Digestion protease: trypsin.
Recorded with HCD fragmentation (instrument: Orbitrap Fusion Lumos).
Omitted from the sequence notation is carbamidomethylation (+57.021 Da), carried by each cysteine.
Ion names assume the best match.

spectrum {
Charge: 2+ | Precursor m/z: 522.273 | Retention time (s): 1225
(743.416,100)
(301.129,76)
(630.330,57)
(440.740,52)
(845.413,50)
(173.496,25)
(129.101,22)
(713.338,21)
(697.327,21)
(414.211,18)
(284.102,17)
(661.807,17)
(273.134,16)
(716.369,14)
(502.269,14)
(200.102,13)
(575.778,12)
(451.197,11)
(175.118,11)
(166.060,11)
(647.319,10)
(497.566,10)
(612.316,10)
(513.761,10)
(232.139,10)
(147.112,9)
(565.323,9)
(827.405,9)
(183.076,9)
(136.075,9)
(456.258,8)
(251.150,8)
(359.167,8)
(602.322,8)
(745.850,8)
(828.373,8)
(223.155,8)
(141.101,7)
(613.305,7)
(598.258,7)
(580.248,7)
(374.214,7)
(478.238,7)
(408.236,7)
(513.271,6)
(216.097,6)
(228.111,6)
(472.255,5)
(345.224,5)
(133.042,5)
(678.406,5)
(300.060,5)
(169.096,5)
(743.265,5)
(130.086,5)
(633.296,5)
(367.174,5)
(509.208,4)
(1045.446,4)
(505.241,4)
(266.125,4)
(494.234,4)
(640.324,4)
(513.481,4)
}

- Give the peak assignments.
  136.075: immonium Y, 175.118: y1, 223.155: internal HI-CO, 251.150: internal HI, 273.134: a2, 301.129: b2, 374.214: y3, 414.211: b3, 440.740: y7²⁺, 502.269: y4, 513.271: parent-H2O²⁺, 513.761: parent-NH3²⁺, 613.305: y5-NH3, 630.330: y5, 743.416: y6

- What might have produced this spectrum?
  YHIQQAQR, probability 99%
Probable second peptide in the scan: AQENEQIGR, 2+, precursor 522.76. Ions: 200.102: b2, 232.139: y2, 345.224: y3, 602.322: y5, 716.369: y6, 845.413: y7